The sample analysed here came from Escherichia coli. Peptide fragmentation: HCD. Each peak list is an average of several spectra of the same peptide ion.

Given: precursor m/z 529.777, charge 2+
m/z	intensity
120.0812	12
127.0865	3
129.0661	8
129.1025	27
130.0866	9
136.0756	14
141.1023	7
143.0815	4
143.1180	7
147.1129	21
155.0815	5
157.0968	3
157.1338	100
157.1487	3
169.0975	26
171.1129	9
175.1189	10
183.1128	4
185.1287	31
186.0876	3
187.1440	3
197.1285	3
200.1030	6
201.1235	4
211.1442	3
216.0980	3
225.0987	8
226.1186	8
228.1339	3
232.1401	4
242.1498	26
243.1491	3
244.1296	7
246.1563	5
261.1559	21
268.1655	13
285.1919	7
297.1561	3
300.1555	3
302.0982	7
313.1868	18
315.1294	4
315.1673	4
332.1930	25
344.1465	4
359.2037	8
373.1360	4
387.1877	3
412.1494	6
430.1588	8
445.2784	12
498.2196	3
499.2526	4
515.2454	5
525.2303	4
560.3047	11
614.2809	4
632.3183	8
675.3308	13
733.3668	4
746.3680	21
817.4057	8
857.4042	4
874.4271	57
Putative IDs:
1. ALGAADDIANK, 99%
Calculated mass: 1057.5404 Da | Bond coverage: 9 of 10
Fragment annotation: {"129.0661": "int GA", "129.1025": "y1-H2O", "130.0866": "y1-NH3", "143.0815": "int AA", "143.1180": "int LG-CO", "147.1129": "y1", "157.1338": "a2", "171.1129": "int LG", "185.1287": "b2", "186.0876": "int AN", "200.1030": "int GAA", "242.1498": "b3", "243.1491": "y2-H2O", "244.1296": "y2-NH3", "261.1559": "y2", "285.1919": "a4", "300.1555": "int DIA", "302.0982": "int ADD", "313.1868": "b4", "315.1294": "int GAAD", "315.1673": "y3-NH3", "332.1930": "y3", "344.1465": "int DDI", "373.1360": "int AADD", "445.2784": "y4", "499.2526": "b6", "560.3047": "y5", "614.2809": "b7", "675.3308": "y6", "746.3680": "y7", "817.4057": "y8", "857.4042": "y9-NH3", "874.4271": "y9"}